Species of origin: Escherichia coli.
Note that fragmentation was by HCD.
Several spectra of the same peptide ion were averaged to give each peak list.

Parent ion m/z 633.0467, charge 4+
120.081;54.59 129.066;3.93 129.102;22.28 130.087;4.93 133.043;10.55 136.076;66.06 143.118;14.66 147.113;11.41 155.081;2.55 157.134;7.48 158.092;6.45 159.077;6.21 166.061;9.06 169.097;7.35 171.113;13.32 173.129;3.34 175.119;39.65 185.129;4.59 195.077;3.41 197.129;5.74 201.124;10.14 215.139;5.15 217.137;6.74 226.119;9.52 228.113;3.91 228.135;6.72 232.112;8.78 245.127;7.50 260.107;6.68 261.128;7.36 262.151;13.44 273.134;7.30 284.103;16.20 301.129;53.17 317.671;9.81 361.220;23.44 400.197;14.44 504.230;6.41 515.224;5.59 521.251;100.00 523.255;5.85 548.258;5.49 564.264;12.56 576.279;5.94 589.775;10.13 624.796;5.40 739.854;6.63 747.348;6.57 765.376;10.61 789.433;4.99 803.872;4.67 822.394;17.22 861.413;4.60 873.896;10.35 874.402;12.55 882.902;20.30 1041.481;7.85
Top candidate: YHVDFEHLHIGEETGMIC[Carbamidomethyl]VSR
ID confidence: very high, 99%
Also possible: -
Mods: carbamidomethylation on C18
Backbone bonds with an ion: 13 of 20
Protein: Valine--pyruvate aminotransferase (avtA, P09053)
Residues: 167-187
Residues whose order the peaks leave open: Y1-H2, F5-L8, I10-E13
Fragment ions:
120.081;54.59(immonium F) 129.066;3.93(?) 129.102;22.28(?) 130.087;4.93(?) 133.043;10.55(immonium C(cam)) 136.076;66.06(immonium Y) 143.118;14.66(IG-CO internal) 147.113;11.41(?) 155.081;2.55(?) 157.134;7.48(?) 158.092;6.45(y1-NH3) 159.077;6.21(TG internal) 166.061;9.06(?) 169.097;7.35(?) 171.113;13.32(IG internal) 173.129;3.34(?) 175.119;39.65(y1) 185.129;4.59(?) 195.077;3.41(?) 197.129;5.74(?) 201.124;10.14(?) 215.139;5.15(?) 217.137;6.74(?) 226.119;9.52(?) 228.113;3.91(?) 228.135;6.72(?) 232.112;8.78(C[Carbamidomethyl]V-CO internal) 245.127;7.50(y2-NH3) 260.107;6.68(C[Carbamidomethyl]V internal) 261.128;7.36(y4(2+)) 262.151;13.44(y2) 273.134;7.30(a2) 284.103;16.20(?) 301.129;53.17(b2) 317.671;9.81(y5(2+)) 361.220;23.44(y3) 400.197;14.44(b3) 504.230;6.41(y4-NH3) 515.224;5.59(b4) 521.251;100.00(y4) 523.255;5.85(?) 548.258;5.49(?) 564.264;12.56(?) 576.279;5.94(?) 589.775;10.13(b9(2+)) 624.796;5.40(?) 739.854;6.63(?) 747.348;6.57(?) 765.376;10.61(y6) 789.433;4.99(?) 803.872;4.67(b13(2+)) 822.394;17.22(y7) 861.413;4.60(y15-NH3(2+)) 873.896;10.35(b15-H2O(2+)) 874.402;12.55(b15-H2O(2+) 13C) 882.902;20.30(b15(2+)) 1041.481;7.85(b8)